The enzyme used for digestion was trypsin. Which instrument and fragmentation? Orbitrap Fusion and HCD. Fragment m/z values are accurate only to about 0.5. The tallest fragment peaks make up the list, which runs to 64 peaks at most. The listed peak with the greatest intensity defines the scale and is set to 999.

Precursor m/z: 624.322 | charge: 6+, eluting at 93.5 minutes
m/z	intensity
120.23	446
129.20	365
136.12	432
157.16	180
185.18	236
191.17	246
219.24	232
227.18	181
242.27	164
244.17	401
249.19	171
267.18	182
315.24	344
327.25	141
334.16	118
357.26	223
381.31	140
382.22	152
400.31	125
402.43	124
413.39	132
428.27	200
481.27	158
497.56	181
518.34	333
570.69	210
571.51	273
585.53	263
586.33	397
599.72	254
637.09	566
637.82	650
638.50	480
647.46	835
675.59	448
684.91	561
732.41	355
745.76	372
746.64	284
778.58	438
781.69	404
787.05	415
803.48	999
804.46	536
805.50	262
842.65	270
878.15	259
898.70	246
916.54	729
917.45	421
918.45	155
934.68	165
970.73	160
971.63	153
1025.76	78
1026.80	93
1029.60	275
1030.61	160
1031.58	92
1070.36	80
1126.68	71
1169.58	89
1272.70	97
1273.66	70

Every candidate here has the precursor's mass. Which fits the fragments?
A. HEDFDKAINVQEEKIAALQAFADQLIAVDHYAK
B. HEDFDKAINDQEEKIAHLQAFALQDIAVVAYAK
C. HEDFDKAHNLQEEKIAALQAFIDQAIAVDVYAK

Final answer: A, HEDFDKAINVQEEKIAALQAFADQLIAVDHYAK. Matched b and y ions per candidate: 27 for A, 10 for B and 9 for C.

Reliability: 0.99
Peak labels:
381.31	y3
191.17	y3^2+
518.34	y4
732.41	y6
803.48	y7
402.43	y7^2+
916.54	y8
1029.60	y9
1272.70	y11
637.09	y11^2+
781.69	y14^2+
267.18	b2
382.22	b3
1169.58	b10
585.53	b10^2+
778.58	b13^2+
842.65	b14^2+
934.68	b16^2+
1026.80	b18^2+
684.91	b18^3+
129.20	y1-H2O
249.19	b2-H2O
120.23	imm(F)
136.12	imm(Y)
804.46	y7 iso1
917.45	y8 iso1
1030.61	y9 iso1
1273.66	y11 iso1